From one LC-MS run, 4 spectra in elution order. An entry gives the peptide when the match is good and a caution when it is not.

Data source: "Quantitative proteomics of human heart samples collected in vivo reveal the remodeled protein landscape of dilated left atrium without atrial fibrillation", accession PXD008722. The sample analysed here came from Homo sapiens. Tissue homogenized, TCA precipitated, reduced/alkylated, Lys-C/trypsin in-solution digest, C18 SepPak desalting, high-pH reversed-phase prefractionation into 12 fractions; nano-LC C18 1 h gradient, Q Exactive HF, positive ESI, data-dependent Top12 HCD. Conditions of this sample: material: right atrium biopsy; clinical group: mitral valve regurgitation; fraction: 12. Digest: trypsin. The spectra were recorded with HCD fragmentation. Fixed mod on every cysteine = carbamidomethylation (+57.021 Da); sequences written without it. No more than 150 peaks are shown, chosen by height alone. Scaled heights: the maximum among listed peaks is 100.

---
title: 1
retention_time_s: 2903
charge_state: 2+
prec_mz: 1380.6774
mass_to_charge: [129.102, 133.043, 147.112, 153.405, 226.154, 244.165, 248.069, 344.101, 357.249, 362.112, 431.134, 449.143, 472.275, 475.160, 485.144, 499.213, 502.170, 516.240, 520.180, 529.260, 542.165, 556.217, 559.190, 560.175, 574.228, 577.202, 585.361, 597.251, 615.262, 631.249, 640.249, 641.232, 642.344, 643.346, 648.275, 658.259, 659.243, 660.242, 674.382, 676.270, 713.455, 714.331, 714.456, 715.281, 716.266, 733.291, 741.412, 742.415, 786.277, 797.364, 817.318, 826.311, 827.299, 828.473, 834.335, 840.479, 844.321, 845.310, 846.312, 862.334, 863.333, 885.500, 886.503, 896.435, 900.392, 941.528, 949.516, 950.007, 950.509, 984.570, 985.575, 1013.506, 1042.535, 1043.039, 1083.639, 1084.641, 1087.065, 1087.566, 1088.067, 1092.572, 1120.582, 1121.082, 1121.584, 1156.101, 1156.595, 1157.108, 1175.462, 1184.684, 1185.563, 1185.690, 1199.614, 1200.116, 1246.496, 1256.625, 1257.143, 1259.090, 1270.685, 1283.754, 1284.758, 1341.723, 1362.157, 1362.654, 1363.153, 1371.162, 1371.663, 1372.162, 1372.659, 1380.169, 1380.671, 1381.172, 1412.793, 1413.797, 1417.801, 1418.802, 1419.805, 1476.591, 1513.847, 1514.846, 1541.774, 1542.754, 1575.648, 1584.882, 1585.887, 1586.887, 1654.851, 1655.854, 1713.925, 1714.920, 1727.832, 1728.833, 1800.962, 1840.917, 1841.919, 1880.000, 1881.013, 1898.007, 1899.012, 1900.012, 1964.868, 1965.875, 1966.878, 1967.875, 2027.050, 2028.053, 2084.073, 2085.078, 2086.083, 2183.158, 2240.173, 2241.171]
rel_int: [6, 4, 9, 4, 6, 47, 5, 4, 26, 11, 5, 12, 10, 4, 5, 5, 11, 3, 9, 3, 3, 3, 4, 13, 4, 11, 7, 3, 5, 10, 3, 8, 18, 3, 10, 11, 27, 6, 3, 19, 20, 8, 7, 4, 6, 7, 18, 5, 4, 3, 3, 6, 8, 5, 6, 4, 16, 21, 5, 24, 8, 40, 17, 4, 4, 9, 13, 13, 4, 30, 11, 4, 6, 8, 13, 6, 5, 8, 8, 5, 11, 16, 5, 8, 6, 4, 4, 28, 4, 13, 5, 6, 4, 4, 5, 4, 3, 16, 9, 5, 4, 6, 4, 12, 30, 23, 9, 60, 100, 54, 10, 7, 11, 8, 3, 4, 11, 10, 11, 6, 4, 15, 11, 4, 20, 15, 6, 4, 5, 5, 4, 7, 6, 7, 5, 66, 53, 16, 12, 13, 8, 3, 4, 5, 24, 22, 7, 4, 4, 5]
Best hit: CSNSAGVGEPSEATEVTVVGDKLDIPK via the M+1 peak (high)
Protein match: Myomesin-1 (MYOM1, P52179)
Stretches of unproven order: C1-S2
Fragment assignments: 129.10 y1-H2O, 133.04 a1, 147.11 y1, 226.15 y2-H2O, 244.17 y2, 248.07 b2, 344.10 b3-H2O, 357.25 y3, 362.11 b3, 431.13 b4-H2O, 449.14 b4, 472.28 y4, 502.17 b5-H2O, 520.18 b5, 559.19 b6-H2O, 560.18 b6-NH3, 577.20 b6, 585.36 y5, 615.26 int PSEATE, 648.28 a7, 658.26 b7-H2O, 659.24 b7-NH3, 660.24 b7-NH3 isotope, 676.27 b7, 713.46 y6, 714.46 y6 isotope, 715.28 b8-H2O, 716.27 b8-NH3, 733.29 b8, 828.47 y7, 834.34 a9, 844.32 b9-H2O, 845.31 b9-NH3, 846.31 b9-NH3 isotope, 862.33 b9, 863.33 b9 isotope, 885.50 y8, 886.50 y8 isotope, 949.52 y18++, 984.57 y9, 985.58 y9 isotope, 1042.54 y20++, 1043.04 y20++ isotope, 1083.64 y10, 1084.64 y10 isotope, 1120.58 y22++, 1121.08 y22++ isotope, 1121.58 y22++ 2nd isotope, 1156.10 y23++, 1156.60 y23++ isotope, 1175.46 b12, 1184.68 y11, 1185.69 y11 isotope, 1199.61 y24++, 1200.12 y24++ isotope, 1246.50 b13, 1283.75 y12, 1284.76 y12 isotope, 1371.16 precursor-H2O++, 1371.66 precursor-NH3++, 1372.16 precursor-NH3++ isotope, 1372.66 precursor-NH3++ 2nd isotope, 1380.17 precursor++, 1380.67 precursor++ isotope, 1381.17 precursor++ 2nd isotope, 1412.79 y13, 1413.80 y13 isotope, 1476.59 b15, 1513.85 y14, 1514.85 y14 isotope, 1575.65 b16, 1584.88 y15, 1585.89 y15 isotope, 1586.89 y15 2nd isotope, 1713.93 y16, 1714.92 y16 isotope, 1800.96 y17, 1880.00 y18-H2O, 1881.01 y18-H2O isotope, 1898.01 y18, 1899.01 y18 isotope, 1900.01 y18 2nd isotope, 2027.05 y19, 2028.05 y19 isotope, 2084.07 y20, 2085.08 y20 isotope, 2086.08 y20 2nd isotope, 2240.17 y22, 2241.17 y22 isotope

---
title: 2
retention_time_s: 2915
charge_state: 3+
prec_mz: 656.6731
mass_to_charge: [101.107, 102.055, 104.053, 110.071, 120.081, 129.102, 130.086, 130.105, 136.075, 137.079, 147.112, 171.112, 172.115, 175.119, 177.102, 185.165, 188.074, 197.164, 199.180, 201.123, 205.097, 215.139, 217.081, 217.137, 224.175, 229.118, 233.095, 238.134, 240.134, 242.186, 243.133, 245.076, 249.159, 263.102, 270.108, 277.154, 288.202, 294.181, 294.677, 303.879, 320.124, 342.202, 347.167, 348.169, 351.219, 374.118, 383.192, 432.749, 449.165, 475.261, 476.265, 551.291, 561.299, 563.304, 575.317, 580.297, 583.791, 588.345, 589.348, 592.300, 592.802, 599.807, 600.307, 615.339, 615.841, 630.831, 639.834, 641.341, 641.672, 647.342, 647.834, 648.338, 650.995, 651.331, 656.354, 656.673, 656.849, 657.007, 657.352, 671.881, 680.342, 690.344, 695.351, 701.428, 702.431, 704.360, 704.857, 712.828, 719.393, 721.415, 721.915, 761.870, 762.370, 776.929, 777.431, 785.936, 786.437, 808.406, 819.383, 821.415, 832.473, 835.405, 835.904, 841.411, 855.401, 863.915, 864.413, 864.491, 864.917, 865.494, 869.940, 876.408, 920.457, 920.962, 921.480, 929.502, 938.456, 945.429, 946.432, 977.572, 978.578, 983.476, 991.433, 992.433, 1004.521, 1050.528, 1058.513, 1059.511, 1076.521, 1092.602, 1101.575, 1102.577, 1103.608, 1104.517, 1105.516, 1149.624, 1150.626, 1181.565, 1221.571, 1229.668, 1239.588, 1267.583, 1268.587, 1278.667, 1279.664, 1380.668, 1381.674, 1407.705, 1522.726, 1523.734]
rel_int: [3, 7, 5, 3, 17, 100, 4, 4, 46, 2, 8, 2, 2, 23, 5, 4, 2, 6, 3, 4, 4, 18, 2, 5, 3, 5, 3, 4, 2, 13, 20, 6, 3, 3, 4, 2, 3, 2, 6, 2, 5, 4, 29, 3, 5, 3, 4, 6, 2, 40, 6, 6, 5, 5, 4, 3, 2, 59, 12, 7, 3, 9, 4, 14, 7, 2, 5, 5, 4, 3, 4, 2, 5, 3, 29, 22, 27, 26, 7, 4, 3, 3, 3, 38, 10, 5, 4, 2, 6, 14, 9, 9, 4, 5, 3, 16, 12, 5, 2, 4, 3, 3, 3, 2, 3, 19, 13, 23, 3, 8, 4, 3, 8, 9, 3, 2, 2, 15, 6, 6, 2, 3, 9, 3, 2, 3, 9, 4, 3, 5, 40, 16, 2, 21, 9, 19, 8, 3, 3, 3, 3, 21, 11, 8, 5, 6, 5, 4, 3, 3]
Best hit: KLGFDEEGS[+27.9949]LYILKGDR (fairly high)
Mass error: -1.3 ppm
Protein match: Calsequestrin-2 (CASQ2, O14958)
Stretches of unproven order: G15-D16
Fragment assignments: 101.11 a1, 102.06 Imm-E, 120.08 Imm-F, 136.08 Imm-Y, 137.08 Imm-Y isotope, 171.11 int LG, 175.12 y1, 177.10 int GF-CO, 201.12 int S[+27.9949]L-CO, 205.10 int GF, 217.08 int DE-CO, 224.18 b2-H2O, 229.12 int S[+27.9949]L, 238.13 y4++, 242.19 b2, 245.08 int DE, 249.16 int LY-CO, 263.10 int FD, 277.15 int LY, 294.68 y5++, 320.12 int GFD, 347.17 y3, 348.17 y3 isotope, 351.22 y6++, 374.12 int DEE, 432.75 y7++, 449.17 int GFDE, 475.26 y4, 476.27 y4 isotope, 561.30 b5, 575.32 y10++, 588.35 y5, 589.35 y5 isotope, 630.83 y11-H2O++, 639.83 y11++, 651.00 precursor-NH3+++, 651.33 precursor-NH3+++ isotope, 656.67 precursor+++, 657.01 precursor+++ isotope, 690.34 b6, 695.35 y12-H2O++, 701.43 y6, 702.43 y6 isotope, 704.36 y12++, 704.86 y12++ isotope, 761.87 y13++, 762.37 y13++ isotope, 819.38 b7, 835.41 y14++, 835.90 y14++ isotope, 855.40 y15-NH3++, 863.92 y15++, 864.41 y15++ isotope, 864.49 y7, 864.92 y15++ 2nd isotope, 865.49 y7 isotope, 876.41 b8, 920.46 y16++, 920.96 y16++ isotope, 977.57 y8, 978.58 y8 isotope, 991.43 b9, 992.43 b9 isotope, 1076.52 a10, 1092.60 y9, 1104.52 b10, 1105.52 b10 isotope, 1149.62 y10, 1150.63 y10 isotope, 1239.59 a11, 1267.58 b11, 1268.59 b11 isotope, 1278.67 y11, 1279.66 y11 isotope, 1380.67 b12, 1381.67 b12 isotope, 1407.71 y12, 1522.73 y13, 1523.73 y13 isotope

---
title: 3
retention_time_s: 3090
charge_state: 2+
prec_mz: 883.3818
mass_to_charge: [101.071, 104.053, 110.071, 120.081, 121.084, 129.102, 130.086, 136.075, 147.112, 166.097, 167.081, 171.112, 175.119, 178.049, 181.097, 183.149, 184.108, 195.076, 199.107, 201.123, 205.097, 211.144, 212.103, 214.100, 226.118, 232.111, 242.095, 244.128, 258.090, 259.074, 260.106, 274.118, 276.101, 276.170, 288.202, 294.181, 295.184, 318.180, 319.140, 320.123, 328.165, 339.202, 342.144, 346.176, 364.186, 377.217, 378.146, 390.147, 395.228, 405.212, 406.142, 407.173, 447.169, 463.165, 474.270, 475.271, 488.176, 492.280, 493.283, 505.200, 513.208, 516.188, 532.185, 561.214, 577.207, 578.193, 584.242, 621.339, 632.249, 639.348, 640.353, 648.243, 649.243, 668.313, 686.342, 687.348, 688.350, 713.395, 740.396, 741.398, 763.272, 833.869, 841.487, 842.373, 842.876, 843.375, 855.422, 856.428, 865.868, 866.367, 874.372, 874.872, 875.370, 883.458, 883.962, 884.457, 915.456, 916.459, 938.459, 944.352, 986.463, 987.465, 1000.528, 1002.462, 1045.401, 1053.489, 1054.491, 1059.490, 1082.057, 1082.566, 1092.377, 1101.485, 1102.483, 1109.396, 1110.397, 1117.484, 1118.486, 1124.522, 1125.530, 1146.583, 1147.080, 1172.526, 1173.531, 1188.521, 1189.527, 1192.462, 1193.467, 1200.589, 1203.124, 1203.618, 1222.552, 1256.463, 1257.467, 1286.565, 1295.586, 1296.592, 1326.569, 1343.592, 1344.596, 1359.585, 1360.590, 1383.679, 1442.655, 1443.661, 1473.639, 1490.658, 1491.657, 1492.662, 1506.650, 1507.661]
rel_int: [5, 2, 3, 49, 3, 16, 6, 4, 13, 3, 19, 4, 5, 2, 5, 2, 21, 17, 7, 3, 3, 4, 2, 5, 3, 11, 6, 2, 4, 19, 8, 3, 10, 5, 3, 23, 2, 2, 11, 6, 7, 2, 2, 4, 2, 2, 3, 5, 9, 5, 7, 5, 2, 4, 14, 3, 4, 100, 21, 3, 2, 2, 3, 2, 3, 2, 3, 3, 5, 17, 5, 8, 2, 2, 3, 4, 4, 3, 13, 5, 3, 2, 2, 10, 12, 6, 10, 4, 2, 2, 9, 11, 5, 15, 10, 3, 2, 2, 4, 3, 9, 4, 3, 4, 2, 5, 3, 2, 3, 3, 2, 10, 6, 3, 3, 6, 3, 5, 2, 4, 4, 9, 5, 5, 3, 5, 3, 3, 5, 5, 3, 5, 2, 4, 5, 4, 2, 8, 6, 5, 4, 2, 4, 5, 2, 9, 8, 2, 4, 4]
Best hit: QM[+15.9949]FGNADMN[+0.9840]TFPTFK (high)
Mass error: +0.2 ppm
Protein match: ATP synthase peripheral stalk subunit F6, mitochondrial (ATP5PF, P18859)
Stretches of unproven order: Q1-M2
Fragment assignments: 101.07 a1, 104.05 Imm-M, 120.08 Imm-F, 121.08 Imm-F isotope, 129.10 y1-H2O, 130.09 y1-NH3, 147.11 y1, 171.11 int PT-CO, 181.10 int PT-H2O, 199.11 int PT, 205.10 int FG, 212.10 b2-CH4SO, 258.09 b2-H2O, 259.07 b2-NH3, 276.10 b2, 276.17 y2-H2O, 294.18 y2, 295.18 y2 isotope, 319.14 int FGN, 328.17 int TFP-H2O, 346.18 int TFP, 377.22 y3-H2O, 395.23 y3, 406.14 b3-NH3, 463.17 b4-NH3, 474.27 y4-H2O, 475.27 y4-H2O isotope, 492.28 y4, 493.28 y4 isotope, 577.21 b5-NH3, 621.34 y5-H2O, 639.35 y5, 640.35 y5 isotope, 648.24 b6-NH3, 649.24 b6-NH3 isotope, 740.40 y6, 741.40 y6 isotope, 763.27 b7-NH3, 855.42 y7, 856.43 y7 isotope, 874.37 precursor-H2O++, 874.87 precursor-NH3++, 875.37 precursor-NH3++ isotope, 986.46 y8, 987.47 y8 isotope, 1101.49 y9, 1102.48 y9 isotope, 1109.40 b10-H2O, 1110.40 b10-H2O isotope, 1172.53 y10, 1173.53 y10 isotope, 1256.46 b11-H2O, 1257.47 b11-H2O isotope, 1286.57 y11, 1326.57 y12-NH3, 1343.59 y12, 1344.60 y12 isotope, 1473.64 y13-NH3, 1490.66 y13, 1491.66 y13 isotope, 1492.66 y13 2nd isotope

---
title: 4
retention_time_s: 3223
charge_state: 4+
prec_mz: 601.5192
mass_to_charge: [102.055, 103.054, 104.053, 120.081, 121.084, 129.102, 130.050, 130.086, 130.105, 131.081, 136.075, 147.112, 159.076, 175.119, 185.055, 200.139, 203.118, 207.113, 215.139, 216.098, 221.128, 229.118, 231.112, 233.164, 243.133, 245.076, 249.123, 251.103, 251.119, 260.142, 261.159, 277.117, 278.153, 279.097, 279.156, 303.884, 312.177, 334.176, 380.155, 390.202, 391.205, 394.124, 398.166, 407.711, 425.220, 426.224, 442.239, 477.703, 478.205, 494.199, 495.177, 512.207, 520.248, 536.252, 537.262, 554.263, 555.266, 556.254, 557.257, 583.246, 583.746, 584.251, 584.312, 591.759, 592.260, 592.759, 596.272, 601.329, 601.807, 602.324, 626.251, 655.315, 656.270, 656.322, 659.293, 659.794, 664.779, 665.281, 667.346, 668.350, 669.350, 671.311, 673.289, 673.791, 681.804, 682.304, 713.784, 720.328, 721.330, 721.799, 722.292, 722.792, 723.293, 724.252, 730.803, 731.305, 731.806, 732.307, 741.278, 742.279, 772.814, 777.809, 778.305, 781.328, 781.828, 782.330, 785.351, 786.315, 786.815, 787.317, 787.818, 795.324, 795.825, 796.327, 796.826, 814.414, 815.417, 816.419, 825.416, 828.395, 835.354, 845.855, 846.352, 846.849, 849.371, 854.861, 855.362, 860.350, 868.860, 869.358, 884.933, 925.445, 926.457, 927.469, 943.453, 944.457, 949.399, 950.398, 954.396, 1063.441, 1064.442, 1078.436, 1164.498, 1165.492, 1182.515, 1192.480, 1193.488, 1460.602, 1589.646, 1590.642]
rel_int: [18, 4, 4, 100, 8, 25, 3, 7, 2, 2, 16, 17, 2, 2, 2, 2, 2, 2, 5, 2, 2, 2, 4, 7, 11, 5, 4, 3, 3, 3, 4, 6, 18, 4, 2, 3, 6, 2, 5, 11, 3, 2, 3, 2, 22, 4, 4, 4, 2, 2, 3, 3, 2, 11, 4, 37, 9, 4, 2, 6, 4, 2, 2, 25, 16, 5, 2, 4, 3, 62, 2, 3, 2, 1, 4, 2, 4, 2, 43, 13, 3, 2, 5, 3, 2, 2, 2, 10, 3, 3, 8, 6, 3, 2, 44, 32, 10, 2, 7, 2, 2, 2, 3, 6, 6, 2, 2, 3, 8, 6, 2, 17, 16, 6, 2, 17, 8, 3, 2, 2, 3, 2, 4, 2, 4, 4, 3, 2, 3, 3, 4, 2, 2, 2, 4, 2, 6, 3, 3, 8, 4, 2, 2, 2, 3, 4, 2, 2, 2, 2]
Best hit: D[-18.0106]GDKNNDGRIDYDEFLEFMK (low); or DGD[-18.0106]KNNDGRIDYDEFLEFMK (low)
Same sequence; the site is what is uncertain.
Protein match: Troponin C, slow skeletal and cardiac muscles (TNNC1, P63316)
Fragment assignments, taking the likeliest candidate: 102.06 Imm-E, 104.05 Imm-M, 120.08 Imm-F, 121.08 Imm-F isotope, 129.10 y1-H2O, 130.09 y1-NH3, 130.11 y1-H2O isotope, 136.08 Imm-Y, 147.11 y1, 215.14 int LE-CO, 229.12 int ID, 233.16 int FL-CO, 243.13 int LE, 245.08 int DE, 249.12 int EF-CO, 251.10 int DY-CO, 260.14 y2-H2O, 261.16 int FL, 277.12 int EF, 278.15 y2, 279.10 int DY, 279.16 y2 isotope, 334.18 y5++, 380.16 b4-H2O, 390.20 int EFL, 391.21 int EFL isotope, 394.12 int DYD, 398.17 b4, 407.71 y6++, 425.22 y3, 426.22 y3 isotope, 442.24 int DGRI, 477.70 b9++, 478.21 b9++ isotope, 494.20 b5-H2O, 495.18 b5-NH3, 512.21 b5, 536.25 y4-H2O, 554.26 y4, 555.27 y4 isotope, 583.25 b11-NH3++, 583.75 b11-NH3++ isotope, 584.25 b11-NH3++ 2nd isotope, 591.76 b11++, 592.26 b11++ isotope, 592.76 b11++ 2nd isotope, 626.25 b6, 664.78 b12-NH3++, 665.28 b12-NH3++ isotope, 667.35 y5, 668.35 y5 isotope, 669.35 y5 2nd isotope, 673.29 b12++, 673.79 b12++ isotope, 721.80 b13-H2O++, 722.29 b13-NH3++, 722.79 b13-NH3++ isotope, 723.29 b13-NH3++ 2nd isotope, 724.25 b7-NH3, 730.80 b13++, 731.31 b13++ isotope, 731.81 b13++ 2nd isotope, 732.31 b13++ 3rd isotope, 741.28 b7, 742.28 b7 isotope, 786.32 b14-H2O++, 786.82 b14-NH3++, 787.32 b14-NH3++ isotope, 787.82 b14-NH3++ 2nd isotope, 795.32 b14++, 795.83 b14++ isotope, 796.33 b14++ 2nd isotope, 796.83 b14++ 3rd isotope, 814.41 y6, 815.42 y6 isotope, 816.42 y6 2nd isotope, 860.35 b15-NH3++, 868.86 b15++, 869.36 b15++ isotope, 925.45 y7-H2O, 943.45 y7, 944.46 y7 isotope, 954.40 b9, 1164.50 b11-H2O, 1165.49 b11-NH3, 1182.52 b11, 1460.60 b13, 1589.65 b14, 1590.64 b14 isotope